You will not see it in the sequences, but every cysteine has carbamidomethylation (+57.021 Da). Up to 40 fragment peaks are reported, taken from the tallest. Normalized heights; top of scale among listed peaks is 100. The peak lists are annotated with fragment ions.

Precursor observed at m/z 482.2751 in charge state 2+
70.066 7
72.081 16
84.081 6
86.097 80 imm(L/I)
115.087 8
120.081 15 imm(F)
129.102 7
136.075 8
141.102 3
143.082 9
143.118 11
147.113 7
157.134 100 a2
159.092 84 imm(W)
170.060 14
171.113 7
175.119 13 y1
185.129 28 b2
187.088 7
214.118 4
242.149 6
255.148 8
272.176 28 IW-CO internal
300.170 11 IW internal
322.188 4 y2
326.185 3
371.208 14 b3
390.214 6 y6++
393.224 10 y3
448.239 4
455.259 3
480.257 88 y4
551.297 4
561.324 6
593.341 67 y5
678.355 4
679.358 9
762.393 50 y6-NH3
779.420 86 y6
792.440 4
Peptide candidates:
* AIWLSAFR (very high, 99%)
Precursor mass error: +1.9 ppm
Cleavages seen: 6 of 7
Species: Arabidopsis thaliana

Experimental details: The material is from Arabidopsis thaliana. Conditions of this sample: strain: Col-0; material: root; treatment: biotin 150 µM, 1 h; extract: streptavidin pull-down of biotinylated proteins. Digestion: trypsin. The mass spectrometer was Q Exactive HF. Where isotope peaks gave a fragment's charge, it was converted to its singly charged m/z.